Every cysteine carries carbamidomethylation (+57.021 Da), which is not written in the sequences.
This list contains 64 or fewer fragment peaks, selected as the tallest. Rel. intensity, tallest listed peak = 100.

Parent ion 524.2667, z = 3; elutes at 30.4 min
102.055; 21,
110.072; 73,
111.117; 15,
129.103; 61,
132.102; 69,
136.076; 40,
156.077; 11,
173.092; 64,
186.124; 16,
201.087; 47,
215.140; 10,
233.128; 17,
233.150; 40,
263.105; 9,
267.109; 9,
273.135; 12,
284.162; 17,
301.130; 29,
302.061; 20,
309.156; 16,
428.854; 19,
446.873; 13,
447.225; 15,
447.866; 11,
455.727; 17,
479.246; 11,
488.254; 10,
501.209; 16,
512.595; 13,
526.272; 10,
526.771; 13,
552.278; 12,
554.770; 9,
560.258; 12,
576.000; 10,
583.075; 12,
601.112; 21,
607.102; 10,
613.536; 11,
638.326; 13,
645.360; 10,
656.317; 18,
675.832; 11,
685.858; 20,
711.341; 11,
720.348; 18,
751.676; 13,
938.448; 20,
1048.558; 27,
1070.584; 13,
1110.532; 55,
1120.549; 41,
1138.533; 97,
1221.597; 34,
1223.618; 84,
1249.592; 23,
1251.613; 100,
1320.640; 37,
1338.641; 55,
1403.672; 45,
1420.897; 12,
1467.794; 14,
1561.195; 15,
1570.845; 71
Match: AEYHAKATEHLSTL
P(correct): 90%
Monoisotopic mass: 1569.7787 Da | Error: -0.3 ppm | Observed mass: 1569.778 Da | Order not shown by the fragments: A1-E2, Y3-H4, A5-H10
Interpreted peaks: [(1251.613, "b11"), (1138.533, "b10"), (1223.618, "a11"), (110.072, "immonium H"), (132.102, "y1"), (173.092, "a2"), (1338.641, "b12"), (1110.532, "a10"), (201.087, "b2"), (233.150, "y2"), (136.076, "immonium Y"), (1320.640, "b12-18"), (301.130, "int. YH"), (102.055, "immonium E"), (685.858, "y12^2"), (720.348, "b13^2"), (501.209, "b4"), (1070.584, "y10"), (273.135, "int. YH-28"), (711.341, "b13-18^2"), (215.140, "y2-18"), (267.109, "int. EH")]

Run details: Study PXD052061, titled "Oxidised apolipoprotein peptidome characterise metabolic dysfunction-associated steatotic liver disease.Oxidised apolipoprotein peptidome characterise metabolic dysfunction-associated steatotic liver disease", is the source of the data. Species of origin: Homo sapiens. Protease treatment was omitted before the peptides were measured. Instrument for these spectra: Q Exactive.